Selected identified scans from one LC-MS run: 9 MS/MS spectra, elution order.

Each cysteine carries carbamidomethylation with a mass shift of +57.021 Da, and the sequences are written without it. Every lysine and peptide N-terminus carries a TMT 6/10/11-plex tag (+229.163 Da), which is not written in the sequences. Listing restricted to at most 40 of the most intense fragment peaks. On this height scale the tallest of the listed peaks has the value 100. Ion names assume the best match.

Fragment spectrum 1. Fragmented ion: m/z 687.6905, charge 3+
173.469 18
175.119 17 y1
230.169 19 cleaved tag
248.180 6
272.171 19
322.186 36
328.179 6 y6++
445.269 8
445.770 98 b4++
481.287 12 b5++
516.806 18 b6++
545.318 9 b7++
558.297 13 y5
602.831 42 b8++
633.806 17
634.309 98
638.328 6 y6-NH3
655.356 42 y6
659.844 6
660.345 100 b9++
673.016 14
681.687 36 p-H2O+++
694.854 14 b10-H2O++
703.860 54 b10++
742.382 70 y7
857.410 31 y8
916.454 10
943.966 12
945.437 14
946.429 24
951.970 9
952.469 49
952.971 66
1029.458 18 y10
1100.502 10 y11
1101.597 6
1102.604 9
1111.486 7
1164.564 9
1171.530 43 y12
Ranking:
#1 TKSDAAGDDSPPTGQR (0.99)
Error: -2.1 ppm

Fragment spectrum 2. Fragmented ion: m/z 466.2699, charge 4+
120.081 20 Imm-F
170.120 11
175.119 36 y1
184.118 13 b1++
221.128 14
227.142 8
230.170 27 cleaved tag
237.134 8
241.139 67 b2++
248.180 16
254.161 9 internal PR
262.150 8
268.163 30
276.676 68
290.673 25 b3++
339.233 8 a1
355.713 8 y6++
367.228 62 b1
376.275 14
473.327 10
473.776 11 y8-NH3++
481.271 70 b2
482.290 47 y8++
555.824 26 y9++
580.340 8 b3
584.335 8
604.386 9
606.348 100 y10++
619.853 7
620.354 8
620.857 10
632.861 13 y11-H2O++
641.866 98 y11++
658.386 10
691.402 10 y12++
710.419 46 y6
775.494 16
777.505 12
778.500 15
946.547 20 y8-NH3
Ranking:
#1 HNVATFPRPPIVER (0.99)
Error: -1.1 ppm

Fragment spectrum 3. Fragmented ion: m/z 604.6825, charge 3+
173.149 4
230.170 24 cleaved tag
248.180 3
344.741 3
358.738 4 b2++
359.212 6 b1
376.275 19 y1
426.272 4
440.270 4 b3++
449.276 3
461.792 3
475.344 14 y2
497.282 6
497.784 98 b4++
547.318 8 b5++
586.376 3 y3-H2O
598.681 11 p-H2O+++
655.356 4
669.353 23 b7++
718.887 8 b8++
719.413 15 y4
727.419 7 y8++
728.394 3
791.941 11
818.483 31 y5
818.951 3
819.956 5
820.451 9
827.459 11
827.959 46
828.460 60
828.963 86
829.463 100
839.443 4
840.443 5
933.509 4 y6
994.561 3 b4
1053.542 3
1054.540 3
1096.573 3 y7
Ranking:
#1 EKYDVDEVK (0.99)
Error: -1.6 ppm

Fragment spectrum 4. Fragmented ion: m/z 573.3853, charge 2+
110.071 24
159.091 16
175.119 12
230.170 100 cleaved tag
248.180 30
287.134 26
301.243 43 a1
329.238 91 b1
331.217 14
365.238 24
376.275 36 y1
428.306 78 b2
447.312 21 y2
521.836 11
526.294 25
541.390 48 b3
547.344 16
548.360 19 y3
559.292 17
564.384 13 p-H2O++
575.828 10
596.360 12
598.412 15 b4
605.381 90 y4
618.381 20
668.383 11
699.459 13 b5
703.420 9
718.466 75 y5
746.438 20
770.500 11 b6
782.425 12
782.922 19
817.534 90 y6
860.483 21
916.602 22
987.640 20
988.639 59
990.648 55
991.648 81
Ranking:
#1 VVIGTAK (0.99)
Error: -2.2 ppm
Likely interfering peptide: AFVAQNPGN (2+, m/z 573.81): y3 287.13, b3 547.34, b4 618.38, b5 746.44, b6 860.48

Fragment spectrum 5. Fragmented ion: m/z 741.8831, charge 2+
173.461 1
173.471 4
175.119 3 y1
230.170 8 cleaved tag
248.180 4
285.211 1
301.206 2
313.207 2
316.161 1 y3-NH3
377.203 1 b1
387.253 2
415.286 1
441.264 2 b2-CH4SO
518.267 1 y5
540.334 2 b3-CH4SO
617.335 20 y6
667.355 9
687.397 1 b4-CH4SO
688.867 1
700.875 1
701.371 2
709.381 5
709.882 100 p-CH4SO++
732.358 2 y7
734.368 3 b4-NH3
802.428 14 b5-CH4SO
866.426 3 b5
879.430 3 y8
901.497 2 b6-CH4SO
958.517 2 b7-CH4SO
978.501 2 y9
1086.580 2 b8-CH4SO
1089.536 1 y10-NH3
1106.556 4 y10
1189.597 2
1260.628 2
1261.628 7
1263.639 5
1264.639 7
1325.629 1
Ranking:
#1 M[Oxidation]QVFDVGQGTR (0.99)
Error: +1.1 ppm

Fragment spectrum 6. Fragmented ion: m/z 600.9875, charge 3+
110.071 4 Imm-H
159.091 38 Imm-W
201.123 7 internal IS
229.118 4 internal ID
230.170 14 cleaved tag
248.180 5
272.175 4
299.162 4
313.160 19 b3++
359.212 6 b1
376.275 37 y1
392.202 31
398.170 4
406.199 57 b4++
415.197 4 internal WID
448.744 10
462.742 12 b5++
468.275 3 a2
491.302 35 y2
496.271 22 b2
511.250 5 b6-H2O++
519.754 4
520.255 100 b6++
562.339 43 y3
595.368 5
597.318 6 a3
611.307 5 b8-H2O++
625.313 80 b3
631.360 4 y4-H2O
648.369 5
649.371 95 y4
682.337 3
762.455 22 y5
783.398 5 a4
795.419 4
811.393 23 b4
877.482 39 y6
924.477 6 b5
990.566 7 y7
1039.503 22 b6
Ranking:
#1 EHEWIDISADK (0.99)
Error: -2.9 ppm

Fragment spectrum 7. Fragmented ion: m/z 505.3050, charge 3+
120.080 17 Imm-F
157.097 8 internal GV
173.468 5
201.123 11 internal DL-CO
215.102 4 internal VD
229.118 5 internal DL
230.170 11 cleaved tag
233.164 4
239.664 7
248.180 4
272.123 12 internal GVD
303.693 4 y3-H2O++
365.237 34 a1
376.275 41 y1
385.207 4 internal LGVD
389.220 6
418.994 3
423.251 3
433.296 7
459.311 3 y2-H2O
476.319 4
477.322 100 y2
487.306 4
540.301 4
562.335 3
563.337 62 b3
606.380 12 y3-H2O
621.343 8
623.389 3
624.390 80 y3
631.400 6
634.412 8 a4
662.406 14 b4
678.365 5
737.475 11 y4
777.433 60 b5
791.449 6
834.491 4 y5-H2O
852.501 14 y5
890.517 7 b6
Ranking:
#1 YLGVDLFTK (0.99)
Error: -1.7 ppm

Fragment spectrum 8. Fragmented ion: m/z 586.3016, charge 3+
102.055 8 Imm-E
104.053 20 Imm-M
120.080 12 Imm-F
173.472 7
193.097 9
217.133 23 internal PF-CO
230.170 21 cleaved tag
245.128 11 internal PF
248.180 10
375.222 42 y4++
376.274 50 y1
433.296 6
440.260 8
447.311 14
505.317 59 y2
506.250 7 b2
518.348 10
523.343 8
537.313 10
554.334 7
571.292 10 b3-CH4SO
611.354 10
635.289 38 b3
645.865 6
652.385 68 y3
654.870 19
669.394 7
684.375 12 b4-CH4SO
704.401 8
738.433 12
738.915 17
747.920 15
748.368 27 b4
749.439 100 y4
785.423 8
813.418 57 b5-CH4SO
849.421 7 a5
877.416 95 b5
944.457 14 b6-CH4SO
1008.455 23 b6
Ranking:
#1 M[Oxidation]EEIEMPFEK (0.99)
Error: +0.0 ppm

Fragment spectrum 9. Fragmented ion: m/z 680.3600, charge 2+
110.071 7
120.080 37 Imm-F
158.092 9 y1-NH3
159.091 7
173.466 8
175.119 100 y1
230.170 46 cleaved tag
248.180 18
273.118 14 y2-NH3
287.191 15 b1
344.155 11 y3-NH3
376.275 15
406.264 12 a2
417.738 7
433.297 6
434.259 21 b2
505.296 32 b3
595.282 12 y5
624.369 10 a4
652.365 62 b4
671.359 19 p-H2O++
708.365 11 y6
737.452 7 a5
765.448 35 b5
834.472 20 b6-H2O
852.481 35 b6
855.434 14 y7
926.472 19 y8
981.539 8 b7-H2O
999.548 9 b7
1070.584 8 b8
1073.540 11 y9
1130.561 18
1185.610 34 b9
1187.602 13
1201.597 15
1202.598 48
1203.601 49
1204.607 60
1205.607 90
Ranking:
#1 GFAFISFADR (0.90)
Error: -9.6 ppm

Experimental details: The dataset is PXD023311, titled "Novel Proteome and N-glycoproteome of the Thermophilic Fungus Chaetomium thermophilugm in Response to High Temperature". The sample originates from Thermochaetoides thermophila. Recorded for this sample: strain: CGMCC 3.17990; material: mycelium; medium: CCM medium; time: 3 days growth; temperature: 30, 50 and 55 °C mixed in one TMT set; fraction: 6. The sample was digested using trypsin. MS2 spectra: HCD, acquired on Q Exactive Plus.